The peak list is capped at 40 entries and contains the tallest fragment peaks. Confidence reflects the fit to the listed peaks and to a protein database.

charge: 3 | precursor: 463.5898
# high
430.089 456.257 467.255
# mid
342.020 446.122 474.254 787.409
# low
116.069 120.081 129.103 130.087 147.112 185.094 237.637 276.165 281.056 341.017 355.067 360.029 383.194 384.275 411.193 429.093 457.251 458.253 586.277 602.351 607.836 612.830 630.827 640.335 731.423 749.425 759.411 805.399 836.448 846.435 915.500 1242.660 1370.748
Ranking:
1. IRADPSFKPTEK - secure
Modified residues: none; Molecular formula: C62H101N17O19; Monoisotopic mass: 1387.7460 Da; Precursor mass error: +1.2 ppm; Bond coverage: 6 of 11; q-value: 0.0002; Precursor neutral mass: 1387.748 Da; Stretches of unproven order: I1-D4, P9-E11
Assigned peaks: 147.112 (y1); 474.254 (y4); 602.351 (y5); 749.425 (y6); 836.448 (y7); 467.255 (y8(2+)); 456.257 (b4); 640.335 (b6); 787.409 (b7); 915.500 (b8); 458.253 (b8(2+)); 1242.660 (b11); 129.103 (y1-H2O); 130.087 (y1-NH3); 612.830 (b11-H2O(2+)); 759.411 (a7); 120.081 (imm(F))

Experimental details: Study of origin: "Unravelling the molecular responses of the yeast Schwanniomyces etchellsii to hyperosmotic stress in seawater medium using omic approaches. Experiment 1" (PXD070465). Conditions of this sample: organism: Schwanniomyces etchellsii; strain: CECT 11406; material: yeast cells. The proteins underwent trypsin digestion. The peptides were measured on TripleTOF 6600+.